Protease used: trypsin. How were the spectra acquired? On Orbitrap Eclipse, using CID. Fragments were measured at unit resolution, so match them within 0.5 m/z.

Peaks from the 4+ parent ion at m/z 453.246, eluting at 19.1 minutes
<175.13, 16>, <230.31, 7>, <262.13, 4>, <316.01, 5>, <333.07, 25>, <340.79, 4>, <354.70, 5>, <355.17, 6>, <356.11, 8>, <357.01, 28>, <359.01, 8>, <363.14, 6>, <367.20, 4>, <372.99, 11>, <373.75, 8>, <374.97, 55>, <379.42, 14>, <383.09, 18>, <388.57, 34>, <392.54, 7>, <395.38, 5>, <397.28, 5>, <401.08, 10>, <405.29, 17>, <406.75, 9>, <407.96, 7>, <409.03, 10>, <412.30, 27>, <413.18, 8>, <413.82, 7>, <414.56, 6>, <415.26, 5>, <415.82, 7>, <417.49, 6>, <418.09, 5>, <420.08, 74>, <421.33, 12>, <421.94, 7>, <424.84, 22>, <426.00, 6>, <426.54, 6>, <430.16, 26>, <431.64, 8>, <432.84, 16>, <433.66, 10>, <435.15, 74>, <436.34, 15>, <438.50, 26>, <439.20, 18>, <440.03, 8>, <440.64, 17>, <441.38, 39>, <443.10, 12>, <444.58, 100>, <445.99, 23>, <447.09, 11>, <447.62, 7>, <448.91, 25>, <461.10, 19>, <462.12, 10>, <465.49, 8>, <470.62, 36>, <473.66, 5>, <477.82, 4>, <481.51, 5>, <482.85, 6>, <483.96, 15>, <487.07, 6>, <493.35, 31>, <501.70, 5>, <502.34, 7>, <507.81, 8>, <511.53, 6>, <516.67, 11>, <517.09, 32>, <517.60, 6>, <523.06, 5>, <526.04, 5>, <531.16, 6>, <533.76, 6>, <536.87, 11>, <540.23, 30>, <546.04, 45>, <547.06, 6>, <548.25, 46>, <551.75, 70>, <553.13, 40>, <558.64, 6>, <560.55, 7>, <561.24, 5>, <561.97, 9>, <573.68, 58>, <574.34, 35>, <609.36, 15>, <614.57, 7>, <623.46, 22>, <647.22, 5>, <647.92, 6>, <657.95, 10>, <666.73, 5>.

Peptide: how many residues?
Peptide length = 14 residues.

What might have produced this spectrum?
* [TMT6plex]-HGERRPSNVSQASR (confident, 98%)

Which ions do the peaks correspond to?
175.13 is y_1 | 262.13 is y_2 | 333.07 is y_3 | 367.20 is b_1 | 388.57 is b_8(3+) | 420.08 is y_11(3+) | 424.84 is y_8(2+) | 443.10 is y_4-H2O | 448.91 is precursor-H2O(4+) | 461.10 is y_4 | 493.35 is b_11(3+) | 517.09 is b_12(3+) | 546.04 is b_13(3+) | 548.25 is y_5 | 551.75 is y_10(2+) | 553.13 is b_3 | 647.22 is y_6

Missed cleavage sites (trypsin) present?
Missed cleavages: 1; C-terminal to R4.

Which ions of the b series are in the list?
b1, b3, b8, b11, b12 and b13.